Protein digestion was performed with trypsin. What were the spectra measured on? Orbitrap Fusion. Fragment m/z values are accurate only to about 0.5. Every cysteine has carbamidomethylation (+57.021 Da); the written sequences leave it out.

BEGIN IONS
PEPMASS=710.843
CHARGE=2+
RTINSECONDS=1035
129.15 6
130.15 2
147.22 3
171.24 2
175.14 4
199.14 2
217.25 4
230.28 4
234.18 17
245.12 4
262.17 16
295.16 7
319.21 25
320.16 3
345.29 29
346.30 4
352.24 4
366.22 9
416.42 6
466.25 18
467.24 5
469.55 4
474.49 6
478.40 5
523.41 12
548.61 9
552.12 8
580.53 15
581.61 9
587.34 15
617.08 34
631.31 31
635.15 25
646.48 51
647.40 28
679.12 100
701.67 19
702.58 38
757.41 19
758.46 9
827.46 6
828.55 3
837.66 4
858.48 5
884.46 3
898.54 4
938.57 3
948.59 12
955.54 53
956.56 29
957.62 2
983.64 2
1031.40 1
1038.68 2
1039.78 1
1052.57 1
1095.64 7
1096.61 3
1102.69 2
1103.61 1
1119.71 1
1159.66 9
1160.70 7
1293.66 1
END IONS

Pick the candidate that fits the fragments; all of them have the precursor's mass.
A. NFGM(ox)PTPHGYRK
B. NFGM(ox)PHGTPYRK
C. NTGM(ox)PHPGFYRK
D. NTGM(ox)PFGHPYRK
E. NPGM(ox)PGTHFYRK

Best fit: A

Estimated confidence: 99%
What each peak is: y8 (955.54) | y8 M+1 (956.56) | b3 (319.21) | parent-18^2 (701.67) | y6 (757.41) | b4 or y3 (466.25) | a2 (234.18) | b2 (262.17) | y10^2 (580.53) | y4 (523.41) | y10 (1159.66) | y6 M+1 (758.46) | y10 M+1 (1160.70) | y1-18 (129.15) | y7 (858.48) | b2-17 (245.12) | b8 (898.54) | y1 (147.22) | y9 (1102.69) | y9 M+1 (1103.61)